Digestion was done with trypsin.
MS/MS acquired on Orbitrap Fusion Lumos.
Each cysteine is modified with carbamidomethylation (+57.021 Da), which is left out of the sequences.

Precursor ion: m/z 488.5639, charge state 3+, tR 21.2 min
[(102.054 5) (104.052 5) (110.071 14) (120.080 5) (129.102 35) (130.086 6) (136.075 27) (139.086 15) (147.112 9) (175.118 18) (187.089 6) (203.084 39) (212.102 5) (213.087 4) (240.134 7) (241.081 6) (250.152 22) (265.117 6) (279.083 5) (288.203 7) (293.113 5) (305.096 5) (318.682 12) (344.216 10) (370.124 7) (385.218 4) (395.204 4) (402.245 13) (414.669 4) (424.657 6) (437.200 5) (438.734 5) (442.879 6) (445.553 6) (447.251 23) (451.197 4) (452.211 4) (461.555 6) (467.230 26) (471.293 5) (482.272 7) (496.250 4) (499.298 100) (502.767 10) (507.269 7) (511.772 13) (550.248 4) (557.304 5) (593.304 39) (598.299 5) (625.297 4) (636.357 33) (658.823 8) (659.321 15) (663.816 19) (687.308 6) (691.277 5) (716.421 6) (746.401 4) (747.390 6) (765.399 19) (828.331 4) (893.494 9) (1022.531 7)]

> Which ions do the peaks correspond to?
175.118 -> y1 +R | 288.203 -> y2 +I | 402.245 -> y3 +N | 499.298 -> y4 +P | 250.152 -> y4²⁺ | 636.357 -> y5 +H | 318.682 -> y5²⁺ | 765.399 -> y6 +E | 893.494 -> y7 +K | 447.251 -> y7²⁺ | 1022.531 -> y8 +E | 511.772 -> y8²⁺ | 593.304 -> y9²⁺ +Y | 658.823 -> y10²⁺ +M | 279.083 -> b2 +M[+15.9949]M | 828.331 -> b6 | 414.669 -> b6²⁺ | 385.218 -> y3-NH3 | 482.272 -> y4-NH3 | 747.390 -> y6-H2O | 438.734 -> y7-NH3²⁺ | 502.767 -> y8-H2O²⁺ | 467.230 -> parent-CH4SO³⁺ | 212.102 -> PN internal | 265.117 -> YE-CO internal | 293.113 -> YE internal | 395.204 -> KEH internal | 550.248 -> YEKE internal | 102.054 -> immonium E | 104.052 -> immonium M | 110.071 -> immonium H | 136.075 -> immonium Y

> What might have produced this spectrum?
M[+15.9949]MYEKEHPNIR
Chance of being right: 0.95

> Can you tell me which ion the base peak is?
What appears at m/z 499.298 is y4, namely the last 4 residues (PNIR), charge 1+.

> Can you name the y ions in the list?
y1, y2, y3, y4, y5, y6, y7, y8, y9 and y10.